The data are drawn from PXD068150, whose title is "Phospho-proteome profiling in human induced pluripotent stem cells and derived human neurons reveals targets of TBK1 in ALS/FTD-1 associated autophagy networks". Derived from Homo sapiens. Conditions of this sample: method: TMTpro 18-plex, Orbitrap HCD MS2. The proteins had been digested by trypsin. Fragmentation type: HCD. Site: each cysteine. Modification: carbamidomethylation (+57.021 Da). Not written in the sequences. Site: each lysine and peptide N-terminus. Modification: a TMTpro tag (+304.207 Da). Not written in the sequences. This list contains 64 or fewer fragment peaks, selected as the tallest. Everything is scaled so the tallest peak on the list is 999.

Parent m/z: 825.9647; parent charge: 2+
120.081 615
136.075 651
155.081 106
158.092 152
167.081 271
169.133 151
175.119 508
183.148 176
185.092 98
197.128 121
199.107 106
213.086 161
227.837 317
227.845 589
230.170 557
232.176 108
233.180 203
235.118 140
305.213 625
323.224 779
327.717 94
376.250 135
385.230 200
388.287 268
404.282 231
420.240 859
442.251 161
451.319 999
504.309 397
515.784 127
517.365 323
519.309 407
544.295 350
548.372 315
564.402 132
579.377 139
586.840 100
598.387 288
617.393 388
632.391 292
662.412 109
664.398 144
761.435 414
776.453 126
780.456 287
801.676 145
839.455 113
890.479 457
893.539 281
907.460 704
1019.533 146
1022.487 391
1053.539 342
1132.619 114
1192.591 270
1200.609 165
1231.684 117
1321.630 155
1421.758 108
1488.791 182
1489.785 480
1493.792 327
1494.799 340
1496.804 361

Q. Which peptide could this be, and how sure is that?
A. DVIEEYFK
P(correct): 99%

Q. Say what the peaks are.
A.
  120.081 imm. F
  136.075 imm. Y
  305.213 tag ion
  420.240 b1
  451.319 y1
  519.309 b2
  598.387 y2
  632.391 b3
  761.435 b4
  890.479 b5
  1019.533 y5
  1053.539 b6
  1132.619 y6
  1200.609 b7
  1231.684 y7

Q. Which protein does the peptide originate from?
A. Small ribosomal subunit protein eS12 (RPS12, P25398), residues 122 to 129.

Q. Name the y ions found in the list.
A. y1, y2, y5, y6 and y7.

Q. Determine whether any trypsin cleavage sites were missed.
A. No.

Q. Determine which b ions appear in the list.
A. b1, b2, b3, b4, b5, b6 and b7.